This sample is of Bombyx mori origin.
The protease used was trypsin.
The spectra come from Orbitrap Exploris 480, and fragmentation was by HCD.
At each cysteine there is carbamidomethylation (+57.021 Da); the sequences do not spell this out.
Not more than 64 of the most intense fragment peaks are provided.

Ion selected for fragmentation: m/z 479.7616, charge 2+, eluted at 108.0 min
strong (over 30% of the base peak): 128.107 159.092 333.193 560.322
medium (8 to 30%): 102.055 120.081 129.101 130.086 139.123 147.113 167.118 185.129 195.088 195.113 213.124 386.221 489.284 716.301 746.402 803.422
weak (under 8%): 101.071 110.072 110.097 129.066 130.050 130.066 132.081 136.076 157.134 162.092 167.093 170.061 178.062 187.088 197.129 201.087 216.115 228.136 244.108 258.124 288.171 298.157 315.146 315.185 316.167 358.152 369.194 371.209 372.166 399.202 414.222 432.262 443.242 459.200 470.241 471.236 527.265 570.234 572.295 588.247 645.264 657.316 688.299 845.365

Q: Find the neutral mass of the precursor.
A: The m/z less the proton mass (1.00728), all multiplied by 2, is 957.509 Da.

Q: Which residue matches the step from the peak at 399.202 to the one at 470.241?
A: A residue mass of 71.037, that of alanine (A), matches the observed gap of 71.039.

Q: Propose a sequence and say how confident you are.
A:
- (ac)-LGWAGVWK: very likely, 90%

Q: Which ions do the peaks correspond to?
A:
147.113 y1
333.193 y2
432.262 y3
489.284 y4
560.322 y5
746.402 y6
803.422 y7
213.124 b2
399.202 b3
470.241 b4
527.265 b5
130.086 y1-NH3
315.185 y2-H2O
316.167 y2-NH3
195.113 b2-H2O
128.107 a1
185.129 a2
371.209 a3
101.071 internal-AG-CO
129.066 internal-AG
216.115 internal-GW-CO
228.136 internal-AGV
244.108 internal-GW
258.124 internal-WA
315.146 internal-GWA
372.166 internal-GWAG
159.092 imm. W